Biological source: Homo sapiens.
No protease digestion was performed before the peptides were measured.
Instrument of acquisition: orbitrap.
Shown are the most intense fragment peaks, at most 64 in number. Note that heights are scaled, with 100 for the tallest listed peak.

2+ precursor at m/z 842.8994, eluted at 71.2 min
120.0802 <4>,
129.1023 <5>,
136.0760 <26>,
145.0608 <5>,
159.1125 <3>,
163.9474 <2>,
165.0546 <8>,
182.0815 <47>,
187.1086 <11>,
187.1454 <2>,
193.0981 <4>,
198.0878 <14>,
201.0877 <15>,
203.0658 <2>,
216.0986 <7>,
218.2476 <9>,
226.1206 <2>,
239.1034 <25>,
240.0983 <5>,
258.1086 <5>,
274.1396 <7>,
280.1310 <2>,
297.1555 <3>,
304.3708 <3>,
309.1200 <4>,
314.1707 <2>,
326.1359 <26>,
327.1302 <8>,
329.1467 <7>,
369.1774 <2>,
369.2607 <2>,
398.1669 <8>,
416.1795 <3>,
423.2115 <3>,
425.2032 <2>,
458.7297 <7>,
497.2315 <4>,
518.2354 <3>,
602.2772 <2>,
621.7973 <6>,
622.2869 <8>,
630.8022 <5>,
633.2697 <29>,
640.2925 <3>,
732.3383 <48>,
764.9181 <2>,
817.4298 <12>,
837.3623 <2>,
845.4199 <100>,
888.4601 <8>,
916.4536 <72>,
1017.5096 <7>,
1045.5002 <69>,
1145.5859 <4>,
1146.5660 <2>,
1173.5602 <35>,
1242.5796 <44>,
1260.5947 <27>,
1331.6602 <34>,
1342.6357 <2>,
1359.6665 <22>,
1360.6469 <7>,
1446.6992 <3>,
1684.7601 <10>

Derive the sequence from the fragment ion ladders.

The precursor appears at m/z 842.8994 with charge 2+; its neutral mass is 1683.784 Da.

y series, read from the C-terminus, beginning at water plus a proton (19.018):
y1 182.0815: +163.0637 = Y
y2 239.1034: +57.0219 = G
y3 326.1359: +87.0325 = S
y4 425.2032: +99.0673 = V
y6 640.2925: +215.0893 = possibly N + T, or Q + S
Final y -> MH+: 1044.50 = residues not identified by this step

b-ion ladder, read starting at the N-terminus, from a single proton (1.007):
b(n) 518.2354: +517.2281 = residues not identified by this step
b(n) 633.2697: +115.0343 = D
b(n) 732.3383: +99.0686 = V
b(n) 845.4199: +113.0816 = L/I
b(n) 916.4536: +71.0337 = A
b(n) 1045.5002: +129.0466 = E
b(n) 1173.5602: +128.0600 = Q
b(n) 1260.5947: +87.0345 = S
b(n) 1359.6665: +99.0718 = V
b(n) 1446.6992: +87.0327 = S
Remaining mass between the last b ion and MH+ - H2O: 220.08 = possibly G + Y

The steps fix [gap 517.2281]DVLAEQSVSGY, where a mass stands for residues that they leave open. Leu and Ile weigh the same, so both are written L.

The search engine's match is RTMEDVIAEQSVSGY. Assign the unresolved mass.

- RTME: calculated 517.232, observed 517.2281
The whole peptide comes to 1683.777 Da, against 1683.784 measured.

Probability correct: 99%
Peak annotations: b7 = 845.42, b8 = 916.45, b9 = 1045.50, b6 = 732.34, y1 = 182.08, b11-H2O = 1242.58, b10 = 1173.56, a12 = 1331.66, b5 = 633.27, b11 = 1260.59, imm Y = 136.08, y3 = 326.14, y2 = 239.10, b12 = 1359.67, int(AE) = 201.09, int(QS-H2O) = 198.09, a7 = 817.43, int(SV) = 187.11, y6-H2O = 622.29, a8 = 888.46, b8++ = 458.73, int(AEQ) = 329.15, int(QS) = 216.10, a9 = 1017.51, int(SVS) = 274.14, b11-H2O++ = 621.80, b11++ = 630.80, int(EQ-H2O) = 240.10, int(SG) = 145.06, int(EQ) = 258.11, int(SV-CO) = 159.11, int(AEQS) = 416.18, b7++ = 423.21, b13 = 1446.70, y6 = 640.29, b4 = 518.24, b12-NH3 = 1342.64, int(IAE) = 314.17, y4 = 425.20